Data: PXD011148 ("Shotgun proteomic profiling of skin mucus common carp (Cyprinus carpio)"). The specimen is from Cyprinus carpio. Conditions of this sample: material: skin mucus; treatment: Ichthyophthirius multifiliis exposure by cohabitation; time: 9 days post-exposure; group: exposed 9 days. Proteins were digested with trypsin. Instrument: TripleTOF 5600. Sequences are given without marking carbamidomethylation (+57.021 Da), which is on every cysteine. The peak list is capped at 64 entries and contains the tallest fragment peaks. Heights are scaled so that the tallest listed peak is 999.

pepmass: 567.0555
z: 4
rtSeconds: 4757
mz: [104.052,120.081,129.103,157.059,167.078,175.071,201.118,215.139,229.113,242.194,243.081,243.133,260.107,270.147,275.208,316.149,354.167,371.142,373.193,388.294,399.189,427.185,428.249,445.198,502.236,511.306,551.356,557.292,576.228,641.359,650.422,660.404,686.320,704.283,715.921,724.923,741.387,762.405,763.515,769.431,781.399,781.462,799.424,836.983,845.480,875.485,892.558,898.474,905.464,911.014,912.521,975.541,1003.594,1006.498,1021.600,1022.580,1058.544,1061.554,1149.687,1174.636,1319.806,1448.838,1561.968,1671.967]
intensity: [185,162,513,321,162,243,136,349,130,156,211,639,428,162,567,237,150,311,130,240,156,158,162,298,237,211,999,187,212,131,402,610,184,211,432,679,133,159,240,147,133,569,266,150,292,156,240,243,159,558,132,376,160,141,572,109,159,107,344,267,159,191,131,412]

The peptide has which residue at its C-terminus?
Lysine, i.e. K.

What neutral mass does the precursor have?
M = (m/z − 1.00728) × 4 = 2264.193 Da.

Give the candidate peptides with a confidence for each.
SDLEMQIEGLKEELVYLKK (confidence 99%)

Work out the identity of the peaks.
y4 at 551.356, y12²⁺ at 724.923, internal LE at 243.133, y11²⁺ at 660.404, y8 at 1021.600, y13²⁺ at 781.462, y2 at 275.208, y15²⁺ at 911.014, y1-H2O at 129.103, y12-H2O²⁺ at 715.921, internal MQ at 260.107, y14-H2O at 1671.967, y5 at 650.422, y16²⁺ at 975.541, internal LE-CO at 215.139, y9 at 1149.687, b4 at 445.198, y14²⁺ at 845.480, a2 at 175.071, y7 at 892.558, y6 at 763.515, y3 at 388.294, b3 at 316.149, internal LEMQ at 502.236, b5 at 576.228, y8²⁺ at 511.306, b6 at 704.283, y12 at 1448.838, imm(M) at 104.052, internal EGLK at 428.249, y8-H2O at 1003.594, y11 at 1319.806, b4-H2O at 427.185, y14-NH3²⁺ at 836.983, internal MQI at 373.193

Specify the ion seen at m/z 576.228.
Ion b5 is the peak at m/z 576.228: the first 5 residues (SDLEM), charge 1+.

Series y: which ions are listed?
y2, y3, y4, y5, y6, y7, y8, y9, y11, y12, y13, y14, y15 and y16.

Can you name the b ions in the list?
b3, b4, b5 and b6.